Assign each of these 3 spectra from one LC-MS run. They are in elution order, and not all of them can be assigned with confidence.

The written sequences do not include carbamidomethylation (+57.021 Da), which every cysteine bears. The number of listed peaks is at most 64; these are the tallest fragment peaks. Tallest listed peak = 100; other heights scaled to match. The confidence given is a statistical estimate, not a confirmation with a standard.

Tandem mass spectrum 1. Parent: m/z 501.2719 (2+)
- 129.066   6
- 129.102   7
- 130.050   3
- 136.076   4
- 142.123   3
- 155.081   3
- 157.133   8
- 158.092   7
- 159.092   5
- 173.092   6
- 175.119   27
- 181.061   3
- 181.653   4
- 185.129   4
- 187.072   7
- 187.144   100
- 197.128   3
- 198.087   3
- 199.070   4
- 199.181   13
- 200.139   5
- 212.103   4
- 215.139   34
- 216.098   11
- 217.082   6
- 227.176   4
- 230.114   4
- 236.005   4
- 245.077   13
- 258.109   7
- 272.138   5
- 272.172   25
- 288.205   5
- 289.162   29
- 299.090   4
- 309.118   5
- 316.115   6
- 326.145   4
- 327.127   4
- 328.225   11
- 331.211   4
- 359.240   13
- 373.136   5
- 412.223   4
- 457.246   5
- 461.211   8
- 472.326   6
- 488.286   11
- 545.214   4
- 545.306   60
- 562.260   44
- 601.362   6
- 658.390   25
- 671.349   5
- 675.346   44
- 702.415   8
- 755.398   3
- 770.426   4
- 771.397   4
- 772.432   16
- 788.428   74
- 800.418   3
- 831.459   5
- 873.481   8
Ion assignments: b2 = 129.066 | y1-NH3 = 158.092 | y1 = 175.119 | b3-H2O = 212.103 | b3 = 230.114 | int. GEA = 258.109 | y2 = 288.205 | b4-H2O = 326.145 | b4-NH3 = 327.127 | y3 = 359.240 | b5 = 457.246 | y4 = 488.286 | y5 = 545.306 | y6 = 658.390 | y7-NH3 = 755.398 | y7 = 772.432 | y8 = 873.481
Candidate peptides:
- GATNLGEALR (prob. 0.99)
Modified residues: none | Explained intensity: 27% | Cleavages seen: 8 of 9 | Precursor neutral mass: 1000.529 Da

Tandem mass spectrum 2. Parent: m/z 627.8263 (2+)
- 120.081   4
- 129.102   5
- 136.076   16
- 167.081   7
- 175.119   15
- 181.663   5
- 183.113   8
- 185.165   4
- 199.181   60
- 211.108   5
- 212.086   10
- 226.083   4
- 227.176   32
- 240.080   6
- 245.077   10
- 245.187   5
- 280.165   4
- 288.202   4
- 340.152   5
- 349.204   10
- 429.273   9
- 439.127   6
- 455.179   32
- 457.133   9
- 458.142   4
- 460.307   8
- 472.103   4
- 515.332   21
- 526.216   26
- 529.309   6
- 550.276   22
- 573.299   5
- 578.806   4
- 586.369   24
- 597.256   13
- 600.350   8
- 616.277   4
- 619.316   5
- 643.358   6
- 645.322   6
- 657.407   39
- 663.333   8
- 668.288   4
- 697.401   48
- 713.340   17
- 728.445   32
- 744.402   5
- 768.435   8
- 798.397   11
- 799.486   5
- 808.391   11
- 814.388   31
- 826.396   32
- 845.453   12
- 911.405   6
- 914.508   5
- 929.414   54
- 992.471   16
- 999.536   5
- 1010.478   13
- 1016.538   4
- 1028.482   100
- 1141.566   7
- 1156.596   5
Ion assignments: imm(Y) = 136.076 | y1 = 175.119 | a2 = 199.181 | b2 = 227.176 | y5 = 550.276 | precursor-NH3++ = 619.316 | y6 = 713.340 | b7-H2O = 744.402 | y7 = 814.388 | y8-H2O = 911.405 | y8 = 929.414 | y9-H2O = 1010.478 | y9 = 1028.482 | y10 = 1141.566
Candidate peptides:
- IIVDTYGGW(kyn)AR (prob. 0.85)
Modified residues: oxidation to kynurenine on W9 | Explained intensity: 41% | Cleavages seen: 7 of 10 | Precursor neutral mass: 1253.638 Da

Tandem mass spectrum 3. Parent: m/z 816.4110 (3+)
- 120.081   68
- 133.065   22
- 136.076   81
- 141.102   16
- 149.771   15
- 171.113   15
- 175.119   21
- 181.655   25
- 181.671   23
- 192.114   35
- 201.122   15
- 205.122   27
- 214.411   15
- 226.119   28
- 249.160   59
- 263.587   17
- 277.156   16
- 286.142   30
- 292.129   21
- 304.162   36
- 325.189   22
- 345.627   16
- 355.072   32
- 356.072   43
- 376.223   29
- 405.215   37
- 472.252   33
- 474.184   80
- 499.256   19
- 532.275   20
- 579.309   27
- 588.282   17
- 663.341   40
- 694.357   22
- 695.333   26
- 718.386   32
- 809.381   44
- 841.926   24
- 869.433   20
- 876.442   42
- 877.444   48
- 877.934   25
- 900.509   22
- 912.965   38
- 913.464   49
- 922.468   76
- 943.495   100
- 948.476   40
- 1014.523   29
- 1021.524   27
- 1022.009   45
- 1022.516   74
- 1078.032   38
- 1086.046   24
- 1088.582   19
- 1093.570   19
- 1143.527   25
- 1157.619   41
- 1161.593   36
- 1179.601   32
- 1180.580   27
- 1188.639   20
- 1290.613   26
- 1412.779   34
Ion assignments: imm(F) = 120.081 | imm(Y) = 136.076 | a2 = 249.160 | b2 = 277.156 | b3 = 405.215 | y11++ = 579.309 | y6 = 663.341 | b6 = 694.357 | y16++ = 841.926 | y8 = 876.442 | y17++ = 877.444 | y18++ = 912.965 | y18++ iso1 = 913.464 | y19++ = 948.476 | y20++ = 1022.009 | y20++ iso1 = 1022.516 | y21++ = 1086.046 | y11 = 1157.619 | b12 = 1290.613
Candidate peptides:
- LYQFAAAGDLAFPAINVNDSVTK with a sodium ion in place of a proton (+21.982 Da); the site is not settled (prob. 0.40)
Precursor neutral mass: 2446.211 Da

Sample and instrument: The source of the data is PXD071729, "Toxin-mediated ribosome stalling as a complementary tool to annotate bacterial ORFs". Sample source (organism): Mycobacterium tuberculosis H37Rv. The digestion used trypsin. Measurements were performed with Orbitrap Eclipse as the instrument.